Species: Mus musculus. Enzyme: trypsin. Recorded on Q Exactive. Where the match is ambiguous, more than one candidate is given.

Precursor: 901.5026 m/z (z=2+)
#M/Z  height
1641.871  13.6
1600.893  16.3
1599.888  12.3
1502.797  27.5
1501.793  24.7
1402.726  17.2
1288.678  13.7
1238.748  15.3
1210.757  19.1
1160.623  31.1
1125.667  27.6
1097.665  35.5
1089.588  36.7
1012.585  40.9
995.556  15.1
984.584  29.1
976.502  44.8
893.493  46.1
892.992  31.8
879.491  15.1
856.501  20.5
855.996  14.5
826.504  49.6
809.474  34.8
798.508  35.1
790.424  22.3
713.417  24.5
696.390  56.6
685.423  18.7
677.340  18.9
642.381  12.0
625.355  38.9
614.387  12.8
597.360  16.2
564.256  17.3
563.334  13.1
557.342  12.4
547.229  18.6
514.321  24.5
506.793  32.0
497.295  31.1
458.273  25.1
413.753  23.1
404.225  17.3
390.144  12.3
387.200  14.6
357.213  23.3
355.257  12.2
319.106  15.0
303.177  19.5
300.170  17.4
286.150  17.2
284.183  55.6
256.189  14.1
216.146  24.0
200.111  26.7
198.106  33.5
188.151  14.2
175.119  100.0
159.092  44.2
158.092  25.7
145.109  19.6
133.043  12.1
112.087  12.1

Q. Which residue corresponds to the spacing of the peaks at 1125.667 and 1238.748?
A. The separation is 113.081, consistent with leucine or isoleucine (L/I) at residue mass 113.084.

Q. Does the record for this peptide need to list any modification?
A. Yes, modified as follows: an iTRAQ 4-plex tag on the N-terminus and carbamidomethylation on C10.

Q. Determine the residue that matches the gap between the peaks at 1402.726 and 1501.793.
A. The gap equals 99.067 and corresponds to valine (V), which has a residue mass of 99.068.

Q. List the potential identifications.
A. (+144.10)-RVNQAIWLLC(+57.02)TGAR
Assignment confidence: high, 99%

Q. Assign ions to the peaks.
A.
- y1, 175.119
- b5-NH3, 696.390
- b6, 826.504
- p-NH3++ M+1, 893.493
- y8, 976.502
- W immonium, 159.092
- b7, 1012.585
- b4-NH3, 625.355
- y9, 1089.588
- a8, 1097.665
- a6, 798.508
- b6-NH3, 809.474
- b7++, 506.793
- p-NH3++, 892.992
- y10, 1160.623
- b3-NH3, 497.295
- a7, 984.584
- b8, 1125.667
- y13 M+1, 1502.797
- y1-NH3, 158.092
- y13, 1501.793
- b5, 713.417
- b3, 514.321
- y7, 790.424
- intact tag, 145.109
- y3, 303.177
- a9, 1210.757
- y6, 677.340
- a5, 685.423
- y5-NH3, 547.229
- internal IW, 300.170
- y5, 564.256
- y4, 404.225
- y12, 1402.726
- y3-NH3, 286.150
- b9, 1238.748
- b7-NH3, 995.556
- internal C(+57.02)TG, 319.106
- y4-NH3, 387.200
- y11, 1288.678
- b8++, 563.334
- a4, 614.387
- internal C(+57.02)TGA, 390.144
- R-NH3 immonium, 112.087
- C(cam) immonium, 133.043
- b4, 642.381